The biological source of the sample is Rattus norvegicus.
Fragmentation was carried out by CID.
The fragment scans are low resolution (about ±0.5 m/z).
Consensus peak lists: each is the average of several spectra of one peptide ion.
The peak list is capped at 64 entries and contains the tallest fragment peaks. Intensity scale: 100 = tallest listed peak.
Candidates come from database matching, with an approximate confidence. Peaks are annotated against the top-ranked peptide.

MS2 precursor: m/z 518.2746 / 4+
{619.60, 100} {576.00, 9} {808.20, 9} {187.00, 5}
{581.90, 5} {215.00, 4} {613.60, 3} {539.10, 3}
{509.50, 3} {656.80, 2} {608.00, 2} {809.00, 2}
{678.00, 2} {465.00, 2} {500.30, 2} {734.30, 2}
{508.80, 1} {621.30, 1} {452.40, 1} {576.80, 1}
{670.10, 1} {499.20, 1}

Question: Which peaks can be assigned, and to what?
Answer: y(13)²⁺ = 808.20, y(13)³⁺ = 539.10, y(14)³⁺ = 581.90, y(15)³⁺ = 619.60, b(2) = 215.00, a(2) = 187.00, y(14)-H2O³⁺ or y(14)-NH3³⁺ = 576.00

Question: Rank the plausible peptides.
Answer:
* TLLQFLSDHFHDVQTLR: confident

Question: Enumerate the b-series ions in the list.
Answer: b2.

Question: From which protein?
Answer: Distal membrane-arm assembly complex protein 2 (Dmac2, Q5I0I4), residues 40 to 56.

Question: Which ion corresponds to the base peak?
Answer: The m/z 619.60 peak is y(15)³⁺, meaning the last 15 residues (LQFLSDHFHDVQTLR), charge 3+.